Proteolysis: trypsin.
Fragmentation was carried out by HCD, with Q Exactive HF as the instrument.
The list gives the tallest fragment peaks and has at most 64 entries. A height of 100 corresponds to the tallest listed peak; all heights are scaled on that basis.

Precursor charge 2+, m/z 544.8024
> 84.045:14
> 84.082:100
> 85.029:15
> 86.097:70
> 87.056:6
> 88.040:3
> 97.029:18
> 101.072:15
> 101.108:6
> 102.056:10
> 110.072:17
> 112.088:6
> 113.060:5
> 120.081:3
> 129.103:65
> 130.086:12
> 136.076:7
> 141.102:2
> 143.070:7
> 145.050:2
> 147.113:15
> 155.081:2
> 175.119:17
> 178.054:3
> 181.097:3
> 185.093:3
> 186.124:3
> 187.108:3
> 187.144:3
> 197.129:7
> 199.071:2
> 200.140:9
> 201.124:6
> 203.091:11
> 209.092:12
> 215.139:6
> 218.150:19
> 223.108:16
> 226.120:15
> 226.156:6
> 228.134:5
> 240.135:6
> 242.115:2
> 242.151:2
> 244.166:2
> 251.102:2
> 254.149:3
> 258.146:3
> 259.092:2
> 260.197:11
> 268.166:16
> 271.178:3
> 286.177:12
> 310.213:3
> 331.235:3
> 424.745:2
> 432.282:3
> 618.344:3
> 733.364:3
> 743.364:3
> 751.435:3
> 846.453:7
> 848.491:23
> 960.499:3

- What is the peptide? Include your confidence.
  KNLDDATIAK [near certain]

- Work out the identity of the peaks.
  147.113 (y1); 218.150 (y2); 331.235 (y3); 432.282 (y4); 618.344 (y6); 733.364 (y7); 846.453 (y8); 960.499 (y9); 129.103 (y1-H2O); 130.086 (y1-NH3); 200.140 (y2-H2O); 201.124 (y2-NH3); 226.120 (b2-NH3); 101.108 (a1); 268.166 (int ATI-H2O); 286.177 (int ATI); 84.082 (imm(K-NH3)); 86.097 (imm(L/I)); 87.056 (imm(N)); 88.040 (imm(D))

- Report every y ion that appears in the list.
  y1, y2, y3, y4, y6, y7, y8 and y9.

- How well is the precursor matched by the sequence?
  Error +2.7 ppm vs. calculated m/z 544.8009.

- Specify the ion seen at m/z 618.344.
  m/z: 618.344 | Ion: y6 | Description: the last 6 residues (DATIAK), charge 1+

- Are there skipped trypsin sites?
  1 (after K1).